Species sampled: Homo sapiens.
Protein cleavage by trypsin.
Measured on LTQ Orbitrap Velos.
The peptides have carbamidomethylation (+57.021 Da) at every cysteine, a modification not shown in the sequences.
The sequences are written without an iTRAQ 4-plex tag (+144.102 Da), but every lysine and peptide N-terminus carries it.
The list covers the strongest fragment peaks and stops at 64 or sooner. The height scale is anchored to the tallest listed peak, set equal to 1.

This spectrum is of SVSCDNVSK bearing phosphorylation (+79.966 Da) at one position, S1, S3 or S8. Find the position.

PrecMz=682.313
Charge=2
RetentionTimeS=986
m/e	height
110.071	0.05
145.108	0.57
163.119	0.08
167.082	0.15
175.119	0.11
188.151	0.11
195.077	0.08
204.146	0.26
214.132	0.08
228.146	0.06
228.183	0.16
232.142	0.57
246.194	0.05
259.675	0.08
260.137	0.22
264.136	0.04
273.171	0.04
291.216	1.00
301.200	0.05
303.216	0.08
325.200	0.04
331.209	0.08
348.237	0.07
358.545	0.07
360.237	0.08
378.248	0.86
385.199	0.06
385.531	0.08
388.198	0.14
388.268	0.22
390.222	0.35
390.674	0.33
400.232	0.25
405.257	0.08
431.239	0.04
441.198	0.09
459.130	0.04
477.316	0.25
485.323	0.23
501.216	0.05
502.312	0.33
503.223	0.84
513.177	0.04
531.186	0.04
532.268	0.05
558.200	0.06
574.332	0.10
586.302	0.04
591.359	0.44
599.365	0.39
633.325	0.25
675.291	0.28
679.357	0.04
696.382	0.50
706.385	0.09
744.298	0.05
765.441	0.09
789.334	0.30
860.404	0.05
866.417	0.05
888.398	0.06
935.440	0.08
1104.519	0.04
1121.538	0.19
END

Putting the modification on S3 matches b_1 at 232.142 and b_2 at 331.209; putting it on S1 does not. Placement on S3 fits y_2 at 378.248, y_3 at 477.316 and y_4 at 591.359; placement on S8 does not. The modification resides on S3; written in full, SVS[Phospho]CDNVSK.

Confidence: secure
Marked peaks:
145.108	tag ion
204.146	a_1
232.142	b_1
291.216	y_1
303.216	a_2
331.209	b_2
360.237	y_2-H2O
378.248	y_2
400.232	b_3-H3PO4
477.316	y_3
574.332	y_4-NH3
591.359	y_4
633.325	prec-H3PO4^2+
675.291	b_5-H3PO4
706.385	y_5
789.334	b_6-H3PO4
866.417	y_6
888.398	b_7-H3PO4
935.440	y_7-H3PO4